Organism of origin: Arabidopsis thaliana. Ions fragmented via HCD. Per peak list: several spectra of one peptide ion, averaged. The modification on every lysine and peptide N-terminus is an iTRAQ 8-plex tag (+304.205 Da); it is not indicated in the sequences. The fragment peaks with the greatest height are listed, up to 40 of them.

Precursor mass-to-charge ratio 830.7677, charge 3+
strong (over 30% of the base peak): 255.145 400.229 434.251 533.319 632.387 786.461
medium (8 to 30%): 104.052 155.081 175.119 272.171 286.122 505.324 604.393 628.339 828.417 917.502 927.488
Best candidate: EVVPGMIVTGM[Oxidation]EVAEIDGAPR - 95%
Calculated monoisotopic mass: 2489.2813 Da
Matched intensity: 100%
Source protein: Thiamine thiazole synthase, chloroplastic (THI1, Q38814)
Position in protein: 275-295
Fragment assignments: immonium M at 104.05, int(PG) at 155.08, y1 at 175.12, y2-NH3 at 255.15, y2 at 272.17, int(PGM) at 286.12, y4 at 400.23, b1 at 434.25, a2 at 505.32, b2 at 533.32, a3 at 604.39, y6 at 628.34, b3 at 632.39, b5 at 786.46, y8 at 828.42, b6 at 917.50, y9 at 927.49